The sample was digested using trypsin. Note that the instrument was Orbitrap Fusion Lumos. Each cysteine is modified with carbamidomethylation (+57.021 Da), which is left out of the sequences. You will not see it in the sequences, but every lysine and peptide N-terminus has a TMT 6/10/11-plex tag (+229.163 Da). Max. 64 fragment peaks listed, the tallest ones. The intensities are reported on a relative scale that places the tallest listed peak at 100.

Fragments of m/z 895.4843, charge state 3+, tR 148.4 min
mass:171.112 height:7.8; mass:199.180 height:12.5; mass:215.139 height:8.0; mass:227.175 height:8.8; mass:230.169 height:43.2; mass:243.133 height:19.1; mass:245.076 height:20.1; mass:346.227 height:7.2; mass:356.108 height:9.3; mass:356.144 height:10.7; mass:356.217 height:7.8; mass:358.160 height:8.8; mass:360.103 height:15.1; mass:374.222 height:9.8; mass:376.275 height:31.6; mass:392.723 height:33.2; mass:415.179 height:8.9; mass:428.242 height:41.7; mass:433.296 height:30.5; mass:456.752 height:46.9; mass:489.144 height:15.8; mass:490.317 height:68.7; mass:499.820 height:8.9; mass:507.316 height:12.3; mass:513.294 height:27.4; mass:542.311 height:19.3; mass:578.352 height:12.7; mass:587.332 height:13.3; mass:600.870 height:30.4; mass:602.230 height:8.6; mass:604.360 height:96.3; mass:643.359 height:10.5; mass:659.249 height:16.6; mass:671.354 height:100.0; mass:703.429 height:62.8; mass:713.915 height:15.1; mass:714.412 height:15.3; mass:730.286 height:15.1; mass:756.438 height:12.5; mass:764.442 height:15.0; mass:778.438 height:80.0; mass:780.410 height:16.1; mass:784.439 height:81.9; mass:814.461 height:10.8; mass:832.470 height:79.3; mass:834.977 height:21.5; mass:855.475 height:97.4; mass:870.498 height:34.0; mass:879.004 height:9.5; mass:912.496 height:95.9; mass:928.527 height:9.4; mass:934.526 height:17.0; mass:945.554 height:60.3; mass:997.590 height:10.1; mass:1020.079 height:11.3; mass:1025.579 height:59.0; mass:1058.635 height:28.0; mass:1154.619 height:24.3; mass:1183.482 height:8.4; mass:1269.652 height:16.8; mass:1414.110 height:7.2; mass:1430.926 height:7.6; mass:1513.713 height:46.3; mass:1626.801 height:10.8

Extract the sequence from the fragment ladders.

Converting the precursor at m/z 895.4843 (3+) to neutral mass gives 2683.431 Da.

y series read C-terminus first; origin at water plus a proton (19.018):
y1 376.275: +357.257 = K(+229.16)
y2 433.296: +57.021 = G
y3 490.317: +57.021 = G
y4 604.360: +114.043 = N
y5 703.429: +99.069 = V
y6 832.470: +129.041 = E
y7 945.554: +113.084 = L/I
y8 1058.635: +113.081 = L/I
What remains between the final y ion and the whole peptide (MH+)? 1625.80 = residues not identified by this step

b ladder (N-terminus first), start = proton (1.007):
b2 374.222: +373.215 = possibly G + S, after taking off the terminal +229.16 (order not shown)
b4 542.311: +168.089 = possibly A + P (order not shown)
b5 671.354: +129.043 = E
b6 784.439: +113.085 = L/I
b7 855.475: +71.036 = A
b8 912.496: +57.021 = G
b9 1025.579: +113.083 = L/I
b10 1154.619: +129.040 = E
b11 1269.652: +115.033 = D
b13 1513.713: +244.061 = possibly D + E (order not shown)
b14 1626.801: +113.088 = L/I

Result: [373.215 Da][168.089 Da]ELAGLED[244.061 Da]LLLEVNGGK, incomplete where a mass is shown. L is written for L/I.

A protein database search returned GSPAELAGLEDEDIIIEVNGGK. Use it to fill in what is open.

[+229.1629]-GS weighs 373.216, for the gap of 373.215.
PA weighs 168.090, for the gap of 168.089.
ED weighs 244.070, for the gap of 244.061.
Total: 2683.432 Da calculated, 2683.431 Da from the precursor.

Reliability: 0.99
Labelled peaks:
y1: 376.275
y2: 433.296
y3: 490.317
y4: 604.360
y5: 703.429
y6: 832.470
y7: 945.554
y8: 1058.635
b2: 374.222
b4: 542.311
b5: 671.354
b6: 784.439
b7: 855.475
b8: 912.496
b9: 1025.579
b10: 1154.619
b11: 1269.652
b13: 1513.713
b14: 1626.801
y4-17: 587.332
y6-18: 814.461
y7-17: 928.527
a2: 346.227
a5: 643.359
a6: 756.438
a9: 997.590
int. GL: 171.112
int. II-28: 199.180
int. EL-28: 215.139
int. II: 227.175
int. EL: 243.133
int. ED: 245.076
int. IIE: 356.217
int. LED: 358.160
int. DED: 360.103
int. GLED: 415.179
int. EDED: 489.144
whole tag: 230.169